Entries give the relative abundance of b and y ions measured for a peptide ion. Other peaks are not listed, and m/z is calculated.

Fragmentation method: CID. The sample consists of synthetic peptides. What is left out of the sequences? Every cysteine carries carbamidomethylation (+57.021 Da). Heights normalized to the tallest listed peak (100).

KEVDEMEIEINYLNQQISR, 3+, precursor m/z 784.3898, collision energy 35
[262.151, 20] [y2]
[357.213, 3] [b3]
[373.201, 3] [y6++]
[375.235, 17] [y3]
[429.743, 4] [y7++]
[431.187, 1] [b7++]
[472.240, 3] [b4]
[487.729, 3] [b8++]
[503.294, 28] [y4]
[511.275, 8] [y8++]
[552.250, 7] [b9++]
[568.296, 9] [y9++]
[601.283, 5] [b5]
[608.792, 13] [b10++]
[624.838, 9] [y10++]
[631.352, 21] [y5]
[665.813, 17] [b11++]
[689.360, 5] [y11++]
[732.323, 7] [b6]
[745.395, 72] [y6]
[745.902, 30] [y12++]
[747.345, 82] [b12++]
[803.887, 20] [b13++]
[858.479, 51] [y7]
[860.909, 13] [b14++]
[861.366, 28] [b7]
[875.943, 4] [y14++]
[924.938, 34] [b15++]
[940.465, 2] [y15++]
[974.450, 16] [b8]
[988.967, 43] [b16++]
[1021.543, 21] [y8]
[1045.509, 100] [b17++]
[1047.512, 2] [y17++]
[1089.025, 14] [b18++]
[1103.493, 28] [b9]
[1112.034, 2] [y18++]
[1135.585, 20] [y9]
[1216.577, 12] [b10]
[1248.670, 3] [y10]
[1330.620, 6] [b11]
[1377.712, 2] [y11]
[1493.683, 3] [b12]
[1606.767, 2] [b13]

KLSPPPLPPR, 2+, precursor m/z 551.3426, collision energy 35
[175.119, 1] [y1]
[242.186, 15] [b2]
[272.172, 2] [y2]
[290.184, 4] [y5++]
[329.218, 21] [b3]
[338.711, 30] [y6++]
[369.224, 19] [y3]
[387.237, 52] [y7++]
[426.271, 2] [b4]
[430.753, 13] [y8++]
[464.287, 1] [b9++]
[482.309, 2] [y4]
[487.295, 2] [y9++]
[523.324, 38] [b5]
[579.361, 15] [y5]
[676.414, 30] [y6]
[733.461, 13] [b7]
[773.467, 100] [y7]
[830.513, 1] [b8]
[860.499, 90] [y8]
[973.583, 37] [y9]

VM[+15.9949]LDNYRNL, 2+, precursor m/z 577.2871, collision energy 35
[246.145, 4] [y2]
[247.111, 32] [b2]
[283.158, 1] [y4++]
[340.180, 1] [y5++]
[360.195, 10] [b3]
[397.693, 1] [y6++]
[402.246, 16] [y3]
[454.235, 2] [y7++]
[454.718, 5] [b7++]
[475.222, 12] [b4]
[511.740, 23] [b8++]
[527.753, 28] [y8++]
[565.309, 19] [y4]
[589.265, 4] [b5]
[679.352, 20] [y5]
[752.328, 5] [b6]
[794.379, 36] [y6]
[907.463, 100] [y7]
[908.429, 44] [b7]
[1022.472, 1] [b8]
[1054.499, 2] [y8]

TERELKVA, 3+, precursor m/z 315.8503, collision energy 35
[189.123, 5] [y2]
[215.655, 3] [y4++]
[231.098, 10] [b2]
[258.624, 5] [b4++]
[280.176, 3] [y5++]
[358.227, 67] [y6++]
[379.214, 3] [b6++]
[422.748, 100] [y7++]
[428.748, 26] [b7++]
[430.302, 5] [y4]

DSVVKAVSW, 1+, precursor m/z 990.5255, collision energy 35
[302.135, 4] [b3]
[401.203, 22] [b4]
[529.298, 10] [b5]
[590.330, 18] [y5]
[600.335, 49] [b6]
[689.398, 12] [y6]
[699.404, 100] [b7]
[786.436, 48] [b8]
[788.466, 3] [y7]
[875.499, 25] [y8]

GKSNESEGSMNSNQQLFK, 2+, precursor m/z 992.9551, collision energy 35
[387.199, 5] [b4]
[407.265, 13] [y3]
[516.241, 8] [b5]
[535.324, 13] [y4]
[603.273, 5] [b6]
[604.746, 5] [b12++]
[661.768, 3] [b13++]
[663.382, 11] [y5]
[732.316, 21] [b7]
[735.338, 5] [y13++]
[777.425, 13] [y6]
[789.337, 11] [b8]
[799.859, 5] [y14++]
[846.368, 8] [b16++]
[864.457, 32] [y7]
[876.369, 16] [b9]
[900.397, 11] [y16++]
[919.902, 21] [b17++]
[964.444, 26] [y17++]
[978.500, 37] [y8]
[1007.410, 16] [b10]
[1109.541, 29] [y9]
[1121.453, 16] [b11]
[1196.573, 29] [y10]
[1208.485, 11] [b12]
[1253.594, 100] [y11]
[1322.528, 16] [b13]
[1382.637, 26] [y12]
[1450.586, 16] [b14]
[1469.669, 53] [y13]
[1578.645, 16] [b15]
[1598.712, 13] [y14]
[1691.729, 24] [b16]
[1712.754, 8] [y15]
[1799.786, 8] [y16]
[1838.797, 11] [b17]

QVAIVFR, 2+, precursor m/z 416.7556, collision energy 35
[175.119, 83] [y1]
[228.134, 29] [b2]
[267.674, 6] [y4++]
[299.171, 12] [b3]
[303.192, 23] [y5++]
[322.187, 96] [y2]
[352.726, 6] [y6++]
[421.256, 100] [y3]
[511.324, 21] [b5]
[534.340, 25] [y4]
[605.377, 67] [y5]